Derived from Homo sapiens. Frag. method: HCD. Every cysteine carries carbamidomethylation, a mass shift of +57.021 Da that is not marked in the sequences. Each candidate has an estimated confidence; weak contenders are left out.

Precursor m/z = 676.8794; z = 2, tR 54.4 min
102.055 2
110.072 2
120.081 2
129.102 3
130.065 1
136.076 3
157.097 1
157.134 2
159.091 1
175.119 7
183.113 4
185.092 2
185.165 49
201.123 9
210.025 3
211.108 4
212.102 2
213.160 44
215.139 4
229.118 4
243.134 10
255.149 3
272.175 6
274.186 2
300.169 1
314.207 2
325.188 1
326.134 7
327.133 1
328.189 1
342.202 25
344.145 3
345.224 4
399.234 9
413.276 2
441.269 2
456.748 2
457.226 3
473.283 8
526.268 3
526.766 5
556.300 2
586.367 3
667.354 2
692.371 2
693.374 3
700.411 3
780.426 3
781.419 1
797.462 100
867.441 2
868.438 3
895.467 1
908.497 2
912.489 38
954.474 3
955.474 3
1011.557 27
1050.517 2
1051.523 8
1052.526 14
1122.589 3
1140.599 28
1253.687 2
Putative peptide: VLEVDPNIQAVR
Est. probability: 99%
Mods: none | Chemical formula: C59H101N17O19 | Theoretical neutral mass: 1351.7460 Da | Bond coverage: 11 of 11 | Precursor neutral mass: 1351.744 Da
Peak annotations: 175.119: y1; 274.186: y2; 345.224: y3; 473.283: y4; 586.367: y5; 700.411: y6; 797.462: y7; 399.234: y7 2+; 912.489: y8; 456.748: y8 2+; 1011.557: y9; 1140.599: y10; 1253.687: y11; 213.160: b2; 342.202: b3; 441.269: b4; 556.300: b5; 895.467: y8-NH3; 1122.589: y10-H2O; 185.165: a2; 314.207: a3; 413.276: a4; 201.123: internal EV-CO; 211.108: internal EV-H2O; 212.102: internal PN; 215.139: internal LE-CO; 229.118: internal EV; 243.134: internal LE; 325.188: internal PNI; 326.134: internal EVD-H2O; 344.145: internal EVD; 457.226: internal LEVD; 102.055: imm. E